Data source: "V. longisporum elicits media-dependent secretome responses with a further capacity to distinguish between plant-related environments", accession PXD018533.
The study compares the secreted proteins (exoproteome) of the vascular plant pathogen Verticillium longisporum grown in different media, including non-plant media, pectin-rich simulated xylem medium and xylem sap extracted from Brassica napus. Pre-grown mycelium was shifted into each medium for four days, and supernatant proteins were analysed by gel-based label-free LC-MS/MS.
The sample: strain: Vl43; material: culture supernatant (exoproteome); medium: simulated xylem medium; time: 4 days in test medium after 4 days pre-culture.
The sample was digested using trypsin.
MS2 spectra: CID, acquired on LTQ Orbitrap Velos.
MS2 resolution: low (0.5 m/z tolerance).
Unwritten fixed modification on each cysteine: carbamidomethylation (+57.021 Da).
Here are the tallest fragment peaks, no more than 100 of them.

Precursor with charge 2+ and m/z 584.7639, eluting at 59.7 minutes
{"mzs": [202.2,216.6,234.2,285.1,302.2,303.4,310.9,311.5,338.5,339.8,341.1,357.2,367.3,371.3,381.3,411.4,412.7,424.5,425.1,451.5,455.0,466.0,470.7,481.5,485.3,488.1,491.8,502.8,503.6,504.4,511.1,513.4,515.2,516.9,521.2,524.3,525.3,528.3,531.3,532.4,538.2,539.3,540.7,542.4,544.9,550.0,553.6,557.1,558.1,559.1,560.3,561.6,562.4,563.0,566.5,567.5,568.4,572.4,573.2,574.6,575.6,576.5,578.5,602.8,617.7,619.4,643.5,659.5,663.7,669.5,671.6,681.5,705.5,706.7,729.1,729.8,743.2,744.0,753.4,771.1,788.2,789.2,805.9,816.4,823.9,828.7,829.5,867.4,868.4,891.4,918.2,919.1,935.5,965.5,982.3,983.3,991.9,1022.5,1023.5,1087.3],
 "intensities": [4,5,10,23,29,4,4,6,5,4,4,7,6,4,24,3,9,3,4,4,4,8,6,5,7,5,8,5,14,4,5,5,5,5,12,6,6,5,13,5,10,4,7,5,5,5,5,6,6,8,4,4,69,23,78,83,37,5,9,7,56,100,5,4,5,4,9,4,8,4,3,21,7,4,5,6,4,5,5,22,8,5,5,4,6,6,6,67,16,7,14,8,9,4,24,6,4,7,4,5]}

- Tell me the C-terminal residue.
  That is lysine (K).

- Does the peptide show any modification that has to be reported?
  The answer is no.

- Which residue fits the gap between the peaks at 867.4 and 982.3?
  The match is aspartate (D): gap 114.9, residue mass 115.0.

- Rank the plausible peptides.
  WDWNWFSK 0.99

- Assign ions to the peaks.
  234.2 y2 | 302.2 b2 | 381.3 y3 | 491.8 y7++ | 567.5 y4 | 568.4 y4 13C | 575.6 precursor-H2O++ | 681.5 y5 | 788.2 b5 | 867.4 y6 | 868.4 y6 13C | 935.5 b6 | 982.3 y7 | 983.3 y7 13C | 1022.5 b7 | 1023.5 b7 13C

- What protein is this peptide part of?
  Uncharacterized protein (HYQ45_008786, A0A8I3ANY3), residues 188 to 195 (other genes whose proteins hold it: 1).

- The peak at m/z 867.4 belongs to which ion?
  m/z 867.4 is assigned as y6, that is, the last 6 residues (WNWFSK), charge 1+.